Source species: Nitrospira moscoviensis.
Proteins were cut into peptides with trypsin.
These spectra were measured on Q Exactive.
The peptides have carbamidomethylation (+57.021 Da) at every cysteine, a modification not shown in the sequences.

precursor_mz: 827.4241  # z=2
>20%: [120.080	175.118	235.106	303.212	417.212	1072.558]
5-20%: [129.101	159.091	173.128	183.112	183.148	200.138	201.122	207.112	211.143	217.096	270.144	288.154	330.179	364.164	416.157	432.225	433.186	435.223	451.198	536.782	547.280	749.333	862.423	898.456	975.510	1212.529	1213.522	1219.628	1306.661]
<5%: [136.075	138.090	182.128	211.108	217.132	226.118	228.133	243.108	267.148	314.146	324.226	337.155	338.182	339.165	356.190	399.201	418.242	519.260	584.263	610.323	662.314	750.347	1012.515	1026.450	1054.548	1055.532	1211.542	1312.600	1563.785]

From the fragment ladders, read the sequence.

From precursor m/z 827.4241 and charge 2+, the neutral mass comes to 1652.834 Da.

y series, read from the C-terminus, beginning at water plus a proton (19.018):
y1 175.118: +156.100 = R
y2 303.212: +128.094 = K
y3 418.242: +115.030 = D
y4 547.280: +129.038 = E
y5 662.314: +115.034 = D
y6 749.333: +87.019 = S
y7 862.423: +113.090 = L/I
y8 975.510: +113.087 = L/I
y9 1072.558: +97.048 = P
y10 1219.628: +147.070 = F
y11 1306.661: +87.033 = S
MH+ - last y ion: 347.18 = a gap that this step does not resolve

Start at 1.007 (a proton) and follow the b series from the N-terminus:
b2 235.106: +234.099 = possibly A + Y, or F + S, or H + P (order not shown)
b4 435.223: +200.117 = possibly L/I + S, or T + V (order not shown)

Joining the ladders at b 235.106 and y 1306.661: 113.08 = L/I

Reading, N- to C-terminus: (234.099 Da)LSFPLLSDEDKR (unresolved stretches are given as masses). L is written for L/I.

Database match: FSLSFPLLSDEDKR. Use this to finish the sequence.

FS weighs 234.100, for the gap of 234.099.
Its calculated mass is 1652.841 Da, and the precursor gives 1652.834.

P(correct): 0.99
Peaks accounted for:
120.080 Imm-F
173.128 SL-CO internal
175.118 y1
183.112 SL-H2O internal
183.148 PL-CO internal
201.122 SL internal
207.112 a2
211.143 PL internal
217.096 b2-H2O
235.106 b2
270.144 SLS-H2O internal
288.154 SLS internal
303.212 y2
324.226 PLL internal
330.179 b3-H2O
417.212 b4-H2O
418.242 y3
435.223 b4
536.782 y9++
547.280 y4
610.323 y10++
662.314 y5
749.333 y6
862.423 y7
975.510 y8
1054.548 y9-H2O
1055.532 y9-NH3
1072.558 y9
1219.628 y10
1306.661 y11